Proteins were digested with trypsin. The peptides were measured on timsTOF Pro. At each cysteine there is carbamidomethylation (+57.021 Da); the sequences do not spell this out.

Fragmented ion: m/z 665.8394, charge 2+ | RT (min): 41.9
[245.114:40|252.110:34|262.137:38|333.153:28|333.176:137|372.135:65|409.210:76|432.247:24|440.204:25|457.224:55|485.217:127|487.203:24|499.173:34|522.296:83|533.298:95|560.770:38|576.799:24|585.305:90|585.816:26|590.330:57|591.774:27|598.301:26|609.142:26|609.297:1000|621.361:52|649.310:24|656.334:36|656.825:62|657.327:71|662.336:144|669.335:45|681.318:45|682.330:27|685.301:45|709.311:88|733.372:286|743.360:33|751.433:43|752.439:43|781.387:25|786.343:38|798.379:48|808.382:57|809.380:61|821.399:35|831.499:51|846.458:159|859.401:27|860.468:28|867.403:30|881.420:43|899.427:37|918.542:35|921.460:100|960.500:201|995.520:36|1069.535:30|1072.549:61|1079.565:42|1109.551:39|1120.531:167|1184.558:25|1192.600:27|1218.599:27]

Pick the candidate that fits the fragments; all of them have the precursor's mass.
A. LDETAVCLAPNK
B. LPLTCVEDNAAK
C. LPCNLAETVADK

Candidate C: LPCNLAETVADK.

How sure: 99%
Fragment assignments:
y2-NH3	245.114
y2	262.137
y3	333.176
int. PCN	372.135
y4	432.247
a4	457.224
b4	485.217
y5	533.298
y10++	560.770
b5	598.301
y11++	609.297
parent-H2O++	656.825
parent-NH3++	657.327
y6	662.336
b6	669.335
int. PCNLAE	685.301
y7	733.372
b7	798.379
y8	846.458
b8-H2O	881.420
b8	899.427
y9	960.500
b10	1069.535
y10	1120.531
b11	1184.558